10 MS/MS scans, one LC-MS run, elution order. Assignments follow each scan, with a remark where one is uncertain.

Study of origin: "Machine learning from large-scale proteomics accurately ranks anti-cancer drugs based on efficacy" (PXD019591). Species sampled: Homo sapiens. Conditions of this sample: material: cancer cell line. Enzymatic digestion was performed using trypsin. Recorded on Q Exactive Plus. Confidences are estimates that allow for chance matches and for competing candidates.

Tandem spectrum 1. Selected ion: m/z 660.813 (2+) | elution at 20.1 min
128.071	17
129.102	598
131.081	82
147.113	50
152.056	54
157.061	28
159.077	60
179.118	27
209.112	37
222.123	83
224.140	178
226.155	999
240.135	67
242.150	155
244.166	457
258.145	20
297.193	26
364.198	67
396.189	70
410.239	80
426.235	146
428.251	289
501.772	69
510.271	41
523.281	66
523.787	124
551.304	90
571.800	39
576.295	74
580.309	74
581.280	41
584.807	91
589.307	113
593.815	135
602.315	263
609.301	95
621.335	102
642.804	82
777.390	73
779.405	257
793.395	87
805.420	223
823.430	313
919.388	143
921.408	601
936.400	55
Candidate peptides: not identified

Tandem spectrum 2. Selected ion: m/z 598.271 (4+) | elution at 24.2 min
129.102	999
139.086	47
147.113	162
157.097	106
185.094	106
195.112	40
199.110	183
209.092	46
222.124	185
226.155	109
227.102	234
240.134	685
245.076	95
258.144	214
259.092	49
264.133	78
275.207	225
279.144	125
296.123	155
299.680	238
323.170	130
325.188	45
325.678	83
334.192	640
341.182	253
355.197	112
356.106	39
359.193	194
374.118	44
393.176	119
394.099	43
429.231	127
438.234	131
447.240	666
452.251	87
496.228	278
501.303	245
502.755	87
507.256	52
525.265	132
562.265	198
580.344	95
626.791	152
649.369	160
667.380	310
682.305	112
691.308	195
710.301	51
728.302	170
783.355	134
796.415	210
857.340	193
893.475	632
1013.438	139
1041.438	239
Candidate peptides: none found

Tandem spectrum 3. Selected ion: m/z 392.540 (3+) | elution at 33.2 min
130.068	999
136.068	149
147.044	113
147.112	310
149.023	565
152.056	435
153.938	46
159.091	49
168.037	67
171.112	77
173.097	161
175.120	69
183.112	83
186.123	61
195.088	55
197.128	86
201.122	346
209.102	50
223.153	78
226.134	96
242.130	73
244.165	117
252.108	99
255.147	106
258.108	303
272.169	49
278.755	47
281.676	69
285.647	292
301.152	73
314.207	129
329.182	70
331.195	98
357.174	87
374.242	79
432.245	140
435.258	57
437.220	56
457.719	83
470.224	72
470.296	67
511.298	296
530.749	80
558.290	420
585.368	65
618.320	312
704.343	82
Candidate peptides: not identified

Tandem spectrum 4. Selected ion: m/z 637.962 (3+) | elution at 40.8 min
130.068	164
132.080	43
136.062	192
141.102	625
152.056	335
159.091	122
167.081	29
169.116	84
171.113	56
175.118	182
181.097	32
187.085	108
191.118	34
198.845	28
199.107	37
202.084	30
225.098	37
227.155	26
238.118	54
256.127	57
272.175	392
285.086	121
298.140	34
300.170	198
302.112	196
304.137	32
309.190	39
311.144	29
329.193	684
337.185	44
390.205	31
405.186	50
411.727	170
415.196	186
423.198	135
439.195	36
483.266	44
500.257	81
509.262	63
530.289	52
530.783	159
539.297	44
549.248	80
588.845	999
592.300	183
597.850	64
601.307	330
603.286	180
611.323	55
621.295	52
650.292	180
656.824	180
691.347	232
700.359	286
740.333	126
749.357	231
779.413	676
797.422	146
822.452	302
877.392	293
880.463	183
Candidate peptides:
- IWDPTPSHTPAGAAT(+79.97)PGR (prob. 99%)
Monoisotopic mass: 1910.8676 Da; From protein: Splicing factor 3B subunit 1 (SF3B1, O75533)
Matched peaks: immonium W = 159.091, int PT-CO = 171.113, y1 = 175.118, int PT-H2O = 181.097, int PT = 199.107, int SH = 225.098, a2 = 272.175, b2 = 300.170, int WD = 302.112, y3 = 329.193, y9-H3PO4 2+ = 390.205, b3 = 415.196, int TPSH = 423.198, y9 2+ = 439.195, y5-H3PO4 = 483.266, y11-H3PO4 2+ = 509.262, y11-H2O 2+ = 549.248, y13-H3PO4 2+ = 601.307, y7-H3PO4 = 611.323, int PTPSHT = 621.295, y13 2+ = 650.292, y15-H3PO4 2+ = 700.359, y15-H2O 2+ = 740.333, y9-H3PO4 = 779.413, y9 = 877.392, y10-H3PO4 = 880.463

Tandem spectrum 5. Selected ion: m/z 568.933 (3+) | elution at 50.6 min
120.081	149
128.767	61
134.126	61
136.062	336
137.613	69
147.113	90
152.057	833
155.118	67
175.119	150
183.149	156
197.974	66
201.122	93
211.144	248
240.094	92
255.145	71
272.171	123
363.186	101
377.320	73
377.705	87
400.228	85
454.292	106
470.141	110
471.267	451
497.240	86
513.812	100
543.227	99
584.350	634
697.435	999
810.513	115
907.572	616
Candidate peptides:
- SS(+79.97)T(+79.97)PQHPLLLAQPR (prob. 55%)
- S(+79.97)ST(+79.97)PQHPLLLAQPR (prob. 30%)
- S(+79.97)S(+79.97)TPQHPLLLAQPR (prob. 15%)
From protein: Histone-lysine N-methyltransferase, H3 lysine-79 specific (DOT1L, Q8TEK3)
Matched peaks (best match): y1 = 175.119, int PL-CO = 183.149, int PL = 211.144, y2-NH3 = 255.145, y2 = 272.171, y3 = 400.228, y8 2+ = 454.292, y4 = 471.267, y5 = 584.350, y6 = 697.435, y7 = 810.513, y8 = 907.572

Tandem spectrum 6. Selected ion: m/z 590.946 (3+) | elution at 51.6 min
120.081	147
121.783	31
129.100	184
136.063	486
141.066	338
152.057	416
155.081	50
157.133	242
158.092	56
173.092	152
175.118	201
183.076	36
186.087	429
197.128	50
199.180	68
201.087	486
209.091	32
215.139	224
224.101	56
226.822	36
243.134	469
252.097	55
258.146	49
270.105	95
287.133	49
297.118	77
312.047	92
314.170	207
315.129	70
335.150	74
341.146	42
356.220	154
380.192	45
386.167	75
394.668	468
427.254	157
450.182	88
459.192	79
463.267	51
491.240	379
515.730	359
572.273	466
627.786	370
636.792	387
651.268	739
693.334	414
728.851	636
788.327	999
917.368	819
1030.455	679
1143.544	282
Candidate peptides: no peptide assigned

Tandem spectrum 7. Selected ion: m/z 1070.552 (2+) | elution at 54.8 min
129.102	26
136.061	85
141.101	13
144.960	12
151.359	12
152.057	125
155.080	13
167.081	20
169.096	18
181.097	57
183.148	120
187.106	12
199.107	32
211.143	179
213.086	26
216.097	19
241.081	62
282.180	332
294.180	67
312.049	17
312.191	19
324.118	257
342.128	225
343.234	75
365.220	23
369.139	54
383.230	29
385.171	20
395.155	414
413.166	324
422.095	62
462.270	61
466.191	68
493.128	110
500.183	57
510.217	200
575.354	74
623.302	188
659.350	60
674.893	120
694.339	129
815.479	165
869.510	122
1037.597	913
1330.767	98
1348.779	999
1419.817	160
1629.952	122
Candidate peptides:
- (+42.01)-S(+79.97)ETAPLAPTIPAPAEKTPVK (prob. 90%)
Monoisotopic mass: 2139.0865 Da; From protein: Histone H1.3 (H1-3, P16402)
Matched peaks: y1-H2O = 129.102, int AP-CO = 141.101, int AP = 169.096, int PT-H2O = 181.097, int PL-CO = 183.148, int PT = 199.107, int PL = 211.143, b2-H3PO4 = 241.081, int APL = 282.180, int PTI-H2O = 294.180, int PTI = 312.191, b3-H3PO4 = 342.128, y3 = 343.234, int TAPL = 383.230, b4-H3PO4 = 413.166, b3-H2O = 422.095, b4-H2O = 493.128, b5-H3PO4 = 510.217, b6-H3PO4 = 623.302, y13 2+ = 674.893, b7-H3PO4 = 694.339, y16 2+ = 815.479, y8 = 869.510, y10 = 1037.597, y13-H2O = 1330.767, y13 = 1348.779, y14 = 1419.817, y16 = 1629.952

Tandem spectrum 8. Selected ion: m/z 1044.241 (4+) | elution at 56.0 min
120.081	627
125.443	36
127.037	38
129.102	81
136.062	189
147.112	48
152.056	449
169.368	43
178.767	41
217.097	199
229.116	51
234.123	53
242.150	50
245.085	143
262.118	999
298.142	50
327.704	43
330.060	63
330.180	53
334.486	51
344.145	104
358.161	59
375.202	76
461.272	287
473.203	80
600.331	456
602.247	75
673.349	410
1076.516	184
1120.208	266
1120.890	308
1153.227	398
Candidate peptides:
- FNIDEVLQEWEAEHGKEETNGPSNQKPVKS(+79.97)PDNSIK (prob. 50%)
- FNIDEVLQEWEAEHGKEETNGPS(+79.97)NQKPVKSPDNSIK (prob. 5%)
- none of these (prob. 45%)
Matched peaks (best match): immonium F = 120.081, y1-H2O = 129.102, y1 = 147.112, int ID = 229.116, a2 = 234.123, int LQ = 242.150, b2 = 262.118, int DEV = 344.145, int IDE = 358.161, b3 = 375.202, y4 = 461.272, b4-NH3 = 473.203, b5-NH3 = 602.247, y6 = 673.349

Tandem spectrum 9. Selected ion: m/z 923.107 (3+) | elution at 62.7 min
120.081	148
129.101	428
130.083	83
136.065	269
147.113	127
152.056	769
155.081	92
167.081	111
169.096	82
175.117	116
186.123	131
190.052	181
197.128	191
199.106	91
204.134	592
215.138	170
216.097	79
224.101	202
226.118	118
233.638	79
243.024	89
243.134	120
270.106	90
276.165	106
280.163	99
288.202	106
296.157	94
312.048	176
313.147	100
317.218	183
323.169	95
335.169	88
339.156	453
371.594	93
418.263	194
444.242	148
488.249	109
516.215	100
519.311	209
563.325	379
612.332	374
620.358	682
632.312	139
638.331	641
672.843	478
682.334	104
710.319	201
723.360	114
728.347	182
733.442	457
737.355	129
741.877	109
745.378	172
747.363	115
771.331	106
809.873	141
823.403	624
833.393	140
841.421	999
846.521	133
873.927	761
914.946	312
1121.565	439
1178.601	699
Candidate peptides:
- ELNFSHLPSNSVS(+79.97)PGDC(+57.02)LLTTTLGK (prob. 70%)
- ELNFSHLPSNS(+79.97)VSPGDC(+57.02)LLTTTLGK (prob. 20%)
- ELNFSHLPS(+79.97)NSVSPGDC(+57.02)LLTTTLGK (prob. 10%)
From protein: RecQ-like DNA helicase BLM (BLM, P54132)
Matched peaks (best match): immonium F = 120.081, y1-H2O = 129.101, y1 = 147.113, int PG = 155.081, y2-H2O = 186.123, y2 = 204.134, a2 = 215.138, b2 = 243.134, int PGD = 270.106, y3 = 317.218, y4 = 418.263, int C(+57.02)LLT = 488.249, y5 = 519.311, y6 = 620.358, y12 2+ = 638.331, y13-H3PO4 2+ = 672.843, b6-H2O = 710.319, b6 = 728.347, y7 = 733.442, b7-H2O = 823.403, b7 = 841.421, y8 = 846.521, y18-H3PO4 2+ = 914.946, y10 = 1121.565, y11 = 1178.601

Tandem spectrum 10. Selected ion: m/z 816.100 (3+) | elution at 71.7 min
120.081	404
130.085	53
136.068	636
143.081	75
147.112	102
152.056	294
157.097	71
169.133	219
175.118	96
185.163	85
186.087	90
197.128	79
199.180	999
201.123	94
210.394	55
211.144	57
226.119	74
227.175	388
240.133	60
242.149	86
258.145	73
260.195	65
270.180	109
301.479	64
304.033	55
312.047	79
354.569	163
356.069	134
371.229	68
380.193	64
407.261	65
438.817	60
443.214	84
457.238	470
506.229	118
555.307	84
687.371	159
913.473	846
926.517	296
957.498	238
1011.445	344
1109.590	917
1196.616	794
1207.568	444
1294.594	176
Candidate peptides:
- LLGSLDEVVLLSPVPELRDSS(+79.97)K (prob. 45%)
- LLGSLDEVVLLSPVPELRDS(+79.97)SK (prob. 45%)
From protein: Anaphase-promoting complex subunit 1 (ANAPC1, Q9H1A4)
Matched peaks (best match): y1-NH3 = 130.085, y1 = 147.112, int PV-CO = 169.133, int PV = 197.128, a2 = 199.180, int SL = 201.123, b2 = 227.175, int LGS-H2O = 240.133, int LGS = 258.145, b4 = 371.229, int DEVV = 443.214, y8-H3PO4 2+ = 457.238, y8 2+ = 506.229, y6-H3PO4 = 687.371, y8-H3PO4 = 913.473, b9 = 926.517, y8 = 1011.445, y10-H3PO4 = 1109.590, y11-H3PO4 = 1196.616, y10 = 1207.568, y11 = 1294.594